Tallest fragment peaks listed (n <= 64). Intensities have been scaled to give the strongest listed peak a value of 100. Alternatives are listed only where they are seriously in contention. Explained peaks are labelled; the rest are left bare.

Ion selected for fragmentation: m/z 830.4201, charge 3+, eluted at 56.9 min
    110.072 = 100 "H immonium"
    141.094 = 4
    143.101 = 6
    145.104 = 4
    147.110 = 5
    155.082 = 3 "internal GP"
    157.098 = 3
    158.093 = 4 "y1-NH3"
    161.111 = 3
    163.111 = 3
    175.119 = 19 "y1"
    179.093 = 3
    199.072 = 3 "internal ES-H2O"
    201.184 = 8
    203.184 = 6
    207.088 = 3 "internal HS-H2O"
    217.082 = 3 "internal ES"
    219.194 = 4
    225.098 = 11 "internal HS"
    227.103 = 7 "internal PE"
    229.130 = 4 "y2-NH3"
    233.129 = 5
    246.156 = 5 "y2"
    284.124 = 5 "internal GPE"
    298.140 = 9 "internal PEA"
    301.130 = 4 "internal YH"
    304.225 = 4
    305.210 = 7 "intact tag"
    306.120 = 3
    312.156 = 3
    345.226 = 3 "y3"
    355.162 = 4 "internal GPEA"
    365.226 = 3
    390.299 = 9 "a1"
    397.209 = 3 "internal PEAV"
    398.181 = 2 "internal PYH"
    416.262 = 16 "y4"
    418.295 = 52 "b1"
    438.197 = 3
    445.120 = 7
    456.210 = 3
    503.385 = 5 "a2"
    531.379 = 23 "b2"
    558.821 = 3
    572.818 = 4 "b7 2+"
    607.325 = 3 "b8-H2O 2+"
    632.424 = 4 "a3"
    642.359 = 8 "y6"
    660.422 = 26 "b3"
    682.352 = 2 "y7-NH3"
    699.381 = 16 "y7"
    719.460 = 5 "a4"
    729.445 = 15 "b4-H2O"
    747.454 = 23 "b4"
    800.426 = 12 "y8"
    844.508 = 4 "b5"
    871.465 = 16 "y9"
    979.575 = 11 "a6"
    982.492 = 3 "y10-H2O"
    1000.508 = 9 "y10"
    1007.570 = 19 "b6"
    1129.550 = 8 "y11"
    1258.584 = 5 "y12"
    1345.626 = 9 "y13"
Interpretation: (itraq8)-LLESPYHSEEEATGPEAVAR
Certainty: 0.99
Molecular formula: C101[13C]7H169N28[15N]O38; Theoretical neutral mass: 2488.2389 Da; Bonds covered: 18 of 19; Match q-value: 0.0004; Measured neutral mass: 2488.238 Da

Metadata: The sample material stems from Rattus rattus. The sample: material: INS-1E insulinoma cells; strain: INS-1E. Digestion: trypsin. Fragmentation was carried out by HCD, with LTQ Orbitrap Velos as the instrument.